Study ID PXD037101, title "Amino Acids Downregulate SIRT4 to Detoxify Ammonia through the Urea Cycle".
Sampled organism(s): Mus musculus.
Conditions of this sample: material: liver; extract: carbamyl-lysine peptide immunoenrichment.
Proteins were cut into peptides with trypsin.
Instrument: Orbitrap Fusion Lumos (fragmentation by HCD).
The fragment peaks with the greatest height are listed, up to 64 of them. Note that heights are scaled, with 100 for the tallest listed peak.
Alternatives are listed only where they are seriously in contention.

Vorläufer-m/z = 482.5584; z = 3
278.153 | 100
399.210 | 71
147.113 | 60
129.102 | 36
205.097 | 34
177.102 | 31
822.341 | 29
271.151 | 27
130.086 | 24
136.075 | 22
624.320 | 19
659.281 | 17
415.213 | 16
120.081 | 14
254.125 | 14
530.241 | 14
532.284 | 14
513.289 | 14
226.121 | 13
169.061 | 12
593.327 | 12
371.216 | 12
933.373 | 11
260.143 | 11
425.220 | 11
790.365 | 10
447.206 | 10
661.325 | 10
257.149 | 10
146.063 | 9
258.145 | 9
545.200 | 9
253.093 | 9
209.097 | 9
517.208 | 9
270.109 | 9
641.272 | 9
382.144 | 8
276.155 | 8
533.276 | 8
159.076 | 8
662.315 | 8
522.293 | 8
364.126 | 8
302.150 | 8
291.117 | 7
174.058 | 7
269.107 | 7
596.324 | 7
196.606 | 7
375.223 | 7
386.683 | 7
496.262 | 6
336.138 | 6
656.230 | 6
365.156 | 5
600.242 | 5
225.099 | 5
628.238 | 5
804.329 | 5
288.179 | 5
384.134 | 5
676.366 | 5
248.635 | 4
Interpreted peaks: y(1) +K 147.113; y(2) +M 278.153; y(3) +H 415.213; y(4) +D 530.241; y(5) +E 659.281; y(6) +Y 822.341; b(2) +NR 271.151; b(3) +Q 399.210; b(4) +P 496.262; b(4)^2 248.635; b(5) +Q 624.320; y(1)-H2O 129.102; y(1)-NH3 130.086; y(2)-H2O 260.143; y(5)-H2O 641.272; y(6)-H2O 804.329; y(7)-NH3 933.373; b(2)-NH3 254.125; a(3) 371.216; a(5) 596.324; internal-DH-CO 225.099; internal-DH 253.093; internal-HM 269.107; internal-DHM 384.134; internal-YEDH 545.200; immonium Y 136.075
Putative peptide: NRQPQYEDHMK [0.99]
Modified residues: none
Molecular formula: C60H92N20O20S
Theoretical neutral mass: 1444.6517 Da
Share of listed intensity explained: 59%
Bonds covered: 9 of 10
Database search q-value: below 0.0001
Measured neutral mass: 1444.653 Da